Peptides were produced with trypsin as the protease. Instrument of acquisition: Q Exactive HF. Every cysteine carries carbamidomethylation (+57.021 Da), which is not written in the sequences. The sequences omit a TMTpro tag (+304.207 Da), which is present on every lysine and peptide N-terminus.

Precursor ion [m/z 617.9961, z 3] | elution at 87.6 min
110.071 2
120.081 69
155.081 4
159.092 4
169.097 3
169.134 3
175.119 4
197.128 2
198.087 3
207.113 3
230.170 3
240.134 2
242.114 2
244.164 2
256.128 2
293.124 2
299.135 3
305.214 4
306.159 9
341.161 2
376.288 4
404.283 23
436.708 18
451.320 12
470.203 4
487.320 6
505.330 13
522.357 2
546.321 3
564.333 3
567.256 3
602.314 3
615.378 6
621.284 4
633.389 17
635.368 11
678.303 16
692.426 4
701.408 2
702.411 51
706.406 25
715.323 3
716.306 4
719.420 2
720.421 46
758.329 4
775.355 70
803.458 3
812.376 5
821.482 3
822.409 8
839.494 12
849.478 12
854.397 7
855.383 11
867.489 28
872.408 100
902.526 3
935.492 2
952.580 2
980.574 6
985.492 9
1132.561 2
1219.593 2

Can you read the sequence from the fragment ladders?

Precursor: m/z 617.9961; charge: 3+; neutral mass: 1850.966 Da.

y ions read from the C-terminal end; the starting point is water plus a proton (19.018):
y1 175.119: +156.101 = R
y2 306.159: +131.040 = M
y4 621.284: +315.125 = a gap that could be E + W
y5 678.303: +57.019 = G
y6 775.355: +97.052 = P
y7 872.408: +97.053 = P
y8 985.492: +113.084 = L/I
y9 1132.561: +147.069 = F
y10 1219.593: +87.032 = S
Taking the last y ion from MH+ leaves 632.38 = an unresolved gap

b ladder, starting at 1.007 for a proton, read from the N-terminus:
b1 404.283: +403.276 = V with the terminal +304.21
b2 505.330: +101.047 = T
b3 633.389: +128.059 = Q
b4 720.421: +87.032 = S
b5 867.489: +147.068 = F
b6 980.574: +113.085 = L/I

Sequence with mass gaps: VTQSFLPPG<315.125>MR. Read L as L or I.

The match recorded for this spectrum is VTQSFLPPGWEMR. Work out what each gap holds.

315.125: WE, 315.122 by calculation
Calculated mass 1850.967 Da; observed 1850.966 Da.

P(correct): 0.99
Fragment assignments: {"y1": 175.119, "y2": 306.159, "y4": 621.284, "y5": 678.303, "y6": 775.355, "y7": 872.408, "y7++": 436.708, "y8": 985.492, "y9": 1132.561, "y10": 1219.593, "b1": 404.283, "b2": 505.330, "b3": 633.389, "b4": 720.421, "b5": 867.489, "b6": 980.574, "y6-NH3": 758.329, "y7-H2O": 854.397, "y7-NH3": 855.383, "b2-H2O": 487.320, "b3-H2O": 615.378, "b4-H2O": 702.411, "b5-H2O": 849.478, "a1": 376.288, "a4": 692.426, "a5": 839.494, "a6": 952.580, "internal PG": 155.081, "internal PGW": 341.161, "internal PGWE": 470.203, "internal PPGWE": 567.256, "imm. F": 120.081, "imm. W": 159.092, "cleaved tag": 305.214}